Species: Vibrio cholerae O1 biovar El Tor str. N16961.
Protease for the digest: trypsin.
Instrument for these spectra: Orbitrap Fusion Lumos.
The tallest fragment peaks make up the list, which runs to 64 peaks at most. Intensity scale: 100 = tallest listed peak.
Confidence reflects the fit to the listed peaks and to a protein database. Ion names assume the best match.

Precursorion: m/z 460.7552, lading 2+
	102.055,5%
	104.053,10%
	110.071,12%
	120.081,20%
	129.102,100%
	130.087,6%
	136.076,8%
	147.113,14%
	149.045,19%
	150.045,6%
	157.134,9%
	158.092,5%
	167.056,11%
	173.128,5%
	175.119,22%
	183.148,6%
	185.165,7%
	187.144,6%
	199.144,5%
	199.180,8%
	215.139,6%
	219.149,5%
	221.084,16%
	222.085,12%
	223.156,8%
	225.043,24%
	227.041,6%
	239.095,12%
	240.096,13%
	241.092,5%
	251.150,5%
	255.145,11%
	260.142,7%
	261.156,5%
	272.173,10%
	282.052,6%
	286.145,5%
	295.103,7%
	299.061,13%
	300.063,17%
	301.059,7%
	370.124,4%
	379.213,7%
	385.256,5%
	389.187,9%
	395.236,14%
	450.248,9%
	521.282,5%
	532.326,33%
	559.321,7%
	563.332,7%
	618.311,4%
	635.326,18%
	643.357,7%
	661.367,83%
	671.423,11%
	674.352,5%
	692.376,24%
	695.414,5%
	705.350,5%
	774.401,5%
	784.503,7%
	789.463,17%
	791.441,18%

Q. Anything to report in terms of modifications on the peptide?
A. No, none to report.

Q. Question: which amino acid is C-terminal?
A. Arginine (R)

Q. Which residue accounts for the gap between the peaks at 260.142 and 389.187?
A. Measured gap 129.045 versus residue mass 129.043: a match to glutamate (E).

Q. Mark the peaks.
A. Imm-E = 102.055; Imm-M = 104.053; Imm-F = 120.081; y1-NH3 = 158.092; y1 = 175.119; y2-NH3 = 255.145; b2 = 260.142; y2 = 272.173; y3 = 385.256; b3 = 389.187; y6++ = 395.236; y4 = 532.326; y5-H2O = 643.357; y5 = 661.367; y6 = 789.463

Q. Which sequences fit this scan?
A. MKEFIPR
Assignment confidence: high